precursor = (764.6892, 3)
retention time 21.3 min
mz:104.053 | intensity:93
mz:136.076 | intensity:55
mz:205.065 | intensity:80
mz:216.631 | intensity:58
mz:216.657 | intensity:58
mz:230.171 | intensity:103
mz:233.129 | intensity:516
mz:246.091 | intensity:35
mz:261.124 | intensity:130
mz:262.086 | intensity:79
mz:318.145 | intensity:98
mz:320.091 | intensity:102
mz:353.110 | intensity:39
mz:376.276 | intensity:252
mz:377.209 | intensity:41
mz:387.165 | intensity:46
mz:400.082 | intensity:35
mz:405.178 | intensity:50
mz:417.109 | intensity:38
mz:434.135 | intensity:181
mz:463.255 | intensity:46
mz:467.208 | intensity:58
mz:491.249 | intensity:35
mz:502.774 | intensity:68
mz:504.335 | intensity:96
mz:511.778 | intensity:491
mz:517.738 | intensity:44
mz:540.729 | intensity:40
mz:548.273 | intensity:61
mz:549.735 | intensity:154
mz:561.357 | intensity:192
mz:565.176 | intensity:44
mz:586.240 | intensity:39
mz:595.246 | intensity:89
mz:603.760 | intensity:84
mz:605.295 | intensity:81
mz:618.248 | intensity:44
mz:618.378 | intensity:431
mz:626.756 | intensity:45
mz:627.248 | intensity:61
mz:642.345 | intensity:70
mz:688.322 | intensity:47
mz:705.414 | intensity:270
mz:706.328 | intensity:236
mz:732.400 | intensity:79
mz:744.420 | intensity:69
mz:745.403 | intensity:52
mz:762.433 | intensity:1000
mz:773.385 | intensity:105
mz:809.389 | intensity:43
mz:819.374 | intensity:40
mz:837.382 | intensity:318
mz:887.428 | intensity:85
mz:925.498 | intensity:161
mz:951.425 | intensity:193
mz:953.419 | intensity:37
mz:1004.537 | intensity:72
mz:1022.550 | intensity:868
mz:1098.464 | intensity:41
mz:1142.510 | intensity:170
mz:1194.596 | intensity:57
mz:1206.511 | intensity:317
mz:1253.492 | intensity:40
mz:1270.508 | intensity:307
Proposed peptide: [+229.1629]-M[+15.9949]GGGGTMNM[+15.9949]GDPYGSGGQK[+229.1629] (prob. 99%)
Modified residues: a TMT 6/10/11-plex tag on the N-terminus, oxidation on M1, oxidation on M9 and a TMT 6/10/11-plex tag on K19; Monoisotopic mass: 2291.0386 Da; Mass error: +3.1 ppm; Bond coverage: 15 of 18; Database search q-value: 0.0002; Protein match: Splicing factor proline and glutamine rich (Sfpq, A0ABZ3NND6); Location: 625-643; Order taken from the database: T6-M7, G10-D11
Fragment assignments:
y1	376.28
y2	504.34
y3	561.36
y4	618.38
y5	705.41
y6	762.43
y7	925.50
y7++	463.26
y8	1022.55
y8++	511.78
y10	1194.60
b1	377.21
b3	491.25
b4	548.27
b5	605.30
b7	837.38
b8	951.43
b9	1098.46
b11	1270.51
y6-H2O	744.42
y6-NH3	745.40
y8-H2O	1004.54
y8-H2O++	502.77
b6-CH4SO	642.35
b6-H2O	688.32
b7-CH4SO	773.39
b7-H2O	819.37
b8-CH4SO	887.43
b11-CH4SO	1206.51
b11-NH3	1253.49
a7	809.39
internal M[+15.9949]G	205.07
internal PY-CO	233.13
internal MN	246.09
internal PY	261.12
internal NM[+15.9949]	262.09
internal PYG	318.15
internal M[+15.9949]GD	320.09
internal PYGS	405.18
internal NM[+15.9949]GD	434.14
immonium M	104.05
immonium Y	136.08
intact tag	230.17

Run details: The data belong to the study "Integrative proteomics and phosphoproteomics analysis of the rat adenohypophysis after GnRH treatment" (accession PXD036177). The sample comes from Rattus norvegicus. Sample details: material: adenohypophysis; multiplexed conditions: negative control and GnRH (gonadorelin) treated. Proteins were subjected to digestion with trypsin. The spectra come from Q Exactive HF, and fragmentation was by HCD.